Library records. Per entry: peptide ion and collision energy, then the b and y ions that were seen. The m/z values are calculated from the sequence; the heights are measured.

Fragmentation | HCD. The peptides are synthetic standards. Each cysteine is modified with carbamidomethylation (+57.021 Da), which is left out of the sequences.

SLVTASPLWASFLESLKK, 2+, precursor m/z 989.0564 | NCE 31
1418.8042 : 1000 y12,
201.1234 : 753 b2,
1505.8362 : 420 y13,
1022.5881 : 336 y9,
1208.6674 : 299 y10,
300.1918 : 228 b3,
709.9058 : 208 y12²⁺,
951.5510 : 197 y8,
1677.9210 : 189 y15,
1576.8734 : 177 y14,
401.2395 : 167 b4,
753.4218 : 133 y13²⁺,
475.3239 : 124 y4,
472.2766 : 98 b5,
1321.7515 : 95 y11,
864.5189 : 91 y7,
559.3086 : 90 b6,
717.4505 : 88 y6,
604.3665 : 85 y5,
147.1128 : 73 y1,
839.4642 : 73 y15²⁺,
275.2078 : 66 y2,
888.9984 : 57 y16²⁺,
788.9403 : 32 y14²⁺,
604.8373 : 28 y10²⁺,
1026.5619 : 24 b10,
661.3793 : 22 y11²⁺,
769.4454 : 22 b8,
388.2918 : 18 y3

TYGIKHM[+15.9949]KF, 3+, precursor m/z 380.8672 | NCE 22
438.7416 : 1000 y7²⁺,
520.2733 : 392 y8²⁺,
265.1183 : 91 b2,
166.0863 : 55 y1,
578.2755 : 37 y4,
353.6889 : 32 y5²⁺,
706.3705 : 25 y5,
424.2102 : 20 b7²⁺,
289.6414 : 16 y4²⁺

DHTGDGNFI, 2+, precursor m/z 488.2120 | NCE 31
697.2536 : 1000 b7,
132.1019 : 485 y1,
253.0931 : 376 b2,
583.2107 : 234 b6,
526.1892 : 211 b5,
844.3220 : 207 b8,
279.1703 : 169 y2,
354.1408 : 162 b3,
411.1623 : 65 b4,
292.1090 : 34 b6²⁺,
422.6646 : 27 b8²⁺,
263.5982 : 12 b5²⁺

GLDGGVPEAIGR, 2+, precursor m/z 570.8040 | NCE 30
642.3569 : 1000 y6,
970.4952 : 274 y10,
321.6821 : 104 y6²⁺,
798.4468 : 78 y8,
855.4683 : 55 y9,
171.1128 : 53 b2,
416.2616 : 41 y4,
499.2511 : 39 b6,
232.1404 : 37 y2,
741.4254 : 33 y7,
545.3042 : 16 y5,
345.2245 : 15 y3,
400.1827 : 15 b5,
175.1190 : 12 y1,
286.1397 : 9 b3,
542.2933 : 7 y11²⁺,
343.1612 : 6 b4,
371.2163 : 4 y7²⁺,
485.7513 : 4 y10²⁺,
725.3464 : 2 b8

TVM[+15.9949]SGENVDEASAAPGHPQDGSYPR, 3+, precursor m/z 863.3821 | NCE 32
919.4268 : 1000 y8,
1210.5599 : 852 y11,
605.7836 : 725 y11²⁺,
579.2885 : 479 y5,
201.1234 : 315 b2,
877.8901 : 261 y17²⁺,
348.1588 : 224 b3,
755.8553 : 187 y15²⁺,
641.3022 : 165 y12²⁺,
720.3367 : 152 y14²⁺,
1281.5970 : 150 y12,
1120.9938 : 140 y22²⁺,
984.4457 : 116 y19²⁺,
820.3766 : 115 y16²⁺,
272.1717 : 108 y2,
1113.5072 : 100 y10,
1439.6663 : 89 y14,
1352.6342 : 88 y13,
694.3155 : 87 y6,
528.7465 : 87 y9²⁺,
1056.4857 : 85 y9,
676.8207 : 82 y13²⁺,
1077.4557 : 82 b22²⁺,
1077.4778 : 82 y21²⁺,
1194.5115 : 79 y23²⁺,
927.4243 : 78 y18²⁺,
460.2170 : 61 y8²⁺,
822.3741 : 52 y7,
175.1190 : 48 y1,
834.3662 : 48 b8,
735.2978 : 44 b7,
621.2549 : 38 b6,
1048.9670 : 36 y20²⁺,
1754.7728 : 32 y17,
435.2350 : 30 y3,
1510.7034 : 30 y15,
557.2573 : 26 y10²⁺

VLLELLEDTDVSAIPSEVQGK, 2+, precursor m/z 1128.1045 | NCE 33
744.3887 : 1000 y7,
455.2864 : 185 b4,
1015.5419 : 174 y10,
568.3705 : 140 b5,
332.1928 : 124 y3,
857.4727 : 107 y8,
681.4545 : 97 b6,
431.2613 : 93 y4,
213.1598 : 87 b2,
928.5098 : 77 y9,
1141.5988 : 71 b10,
326.2438 : 70 b3,
1445.7118 : 69 y14,
204.1343 : 61 y2,
1114.6102 : 60 y11,
1574.7544 : 55 y15,
560.3038 : 48 y5,
1687.8385 : 47 y16,
810.4971 : 37 b7,
1240.6671 : 36 b11,
1330.6849 : 33 y13,
147.1128 : 28 y1

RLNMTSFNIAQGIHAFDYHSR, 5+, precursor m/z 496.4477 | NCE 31
701.3365 : 1000 y12²⁺,
384.2354 : 854 b3,
515.2759 : 683 b4,
703.3556 : 514 b6,
601.7887 : 491 y10²⁺,
516.7360 : 476 y8²⁺,
562.2732 : 297 y4,
665.8180 : 276 y11²⁺,
281.6403 : 259 y4²⁺,
824.3686 : 242 y6,
895.4057 : 242 y7,
616.3235 : 220 b5,
1032.4646 : 207 y8,
757.8786 : 206 y13²⁺,
467.8935 : 203 y12³⁺,
814.9000 : 191 y14²⁺,
399.2099 : 174 y3,
850.4240 : 154 b7,
200.1086 : 149 y3²⁺,
964.4669 : 135 b8,
677.3002 : 118 y5,
175.1190 : 113 y1,
262.1510 : 109 y2,
448.2065 : 70 y7²⁺,
573.2780 : 65 y9²⁺,
601.3104 : 64 b16³⁺,
308.6654 : 41 b5²⁺,
270.1924 : 34 b2

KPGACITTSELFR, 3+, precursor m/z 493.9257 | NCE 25
752.3937 : 1000 y6,
651.3461 : 944 y5,
514.2442 : 496 b5,
627.3283 : 492 b6,
564.3140 : 486 y4,
364.6916 : 471 b7²⁺,
435.2714 : 462 y3,
853.4414 : 313 y7,
728.3760 : 230 b7,
322.1874 : 198 y2,
175.1190 : 177 y1,
376.7005 : 135 y6²⁺,
829.4236 : 134 b8,
257.6258 : 80 b5²⁺,
326.1767 : 69 y5²⁺,
1045.4983 : 59 b10,
916.4557 : 52 b9,
427.2243 : 50 y7²⁺,
354.2136 : 41 b4,
226.1550 : 34 b2

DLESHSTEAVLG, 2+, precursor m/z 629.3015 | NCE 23
1069.4796 : 1000 b10,
189.1234 : 598 y2,
970.4113 : 480 b9,
485.7093 : 434 b9²⁺,
535.2435 : 393 b10²⁺,
591.7855 : 141 b11²⁺,
358.1609 : 95 b3,
229.1183 : 69 b2,
899.3741 : 69 b8,
288.1918 : 30 y3,
770.3315 : 19 b7,
450.1907 : 17 b8²⁺